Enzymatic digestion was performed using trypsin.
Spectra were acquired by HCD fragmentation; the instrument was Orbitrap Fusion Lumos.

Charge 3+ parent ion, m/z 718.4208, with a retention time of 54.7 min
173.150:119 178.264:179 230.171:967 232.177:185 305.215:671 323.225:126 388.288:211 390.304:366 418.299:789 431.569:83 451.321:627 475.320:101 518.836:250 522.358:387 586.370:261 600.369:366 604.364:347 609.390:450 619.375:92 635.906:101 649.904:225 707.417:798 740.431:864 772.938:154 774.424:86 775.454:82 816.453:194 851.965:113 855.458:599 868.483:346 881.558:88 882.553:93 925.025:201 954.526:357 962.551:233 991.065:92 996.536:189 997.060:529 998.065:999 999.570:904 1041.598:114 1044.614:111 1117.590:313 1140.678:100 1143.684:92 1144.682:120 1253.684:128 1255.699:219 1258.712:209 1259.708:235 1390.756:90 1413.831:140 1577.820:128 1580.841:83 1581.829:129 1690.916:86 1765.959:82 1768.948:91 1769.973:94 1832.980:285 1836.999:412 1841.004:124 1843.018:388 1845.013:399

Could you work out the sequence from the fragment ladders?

From precursor m/z 718.4208 and charge 3+, the neutral mass comes to 2152.241 Da.

The y ladder begins at 19.018 (water plus a proton) and is read from the C-terminus:
y1 451.321: +432.303 = K(+304.21)
y2 522.358: +71.037 = A
y3 609.390: +87.032 = S
y4 740.431: +131.041 = M
y5 855.458: +115.027 = D
y6 954.526: +99.068 = V
y7 1117.590: +163.064 = Y
From the final y ion to the full peptide (MH+): 1035.66 = an unassigned stretch

b ladder from the N-terminus, baseline proton = 1.007:
b1 418.299: +417.292 = L/I with the terminal +304.21
b2 475.320: +57.021 = G
b3 604.364: +129.044 = E
b? 1413.831: +809.467 = an unassigned stretch

Between the cleavages of b 604.364 and y 1117.590, by the precursor mass: 432.30 = K(+304.21)

The matched sequence, [TMTpro]-IGEK[TMTpro]YVDMSAK[TMTpro], has a theoretical mass of 2152.238 Da. These steps cannot tell L from I.

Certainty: confident, 99%
Fragment ions:
451.321: y1
522.358: y2
609.390: y3
740.431: y4
855.458: y5
954.526: y6
1117.590: y7
775.454: y8(2+)
868.483: y10(2+)
418.299: b1
475.320: b2
604.364: b3
518.836: b4(2+)
600.369: b5(2+)
649.904: b6(2+)
1413.831: b7
707.417: b7(2+)
772.938: b8(2+)
816.453: b9(2+)
851.965: b10(2+)
390.304: a1
619.375: int(GEK[TMTpro])
305.215: cleaved tag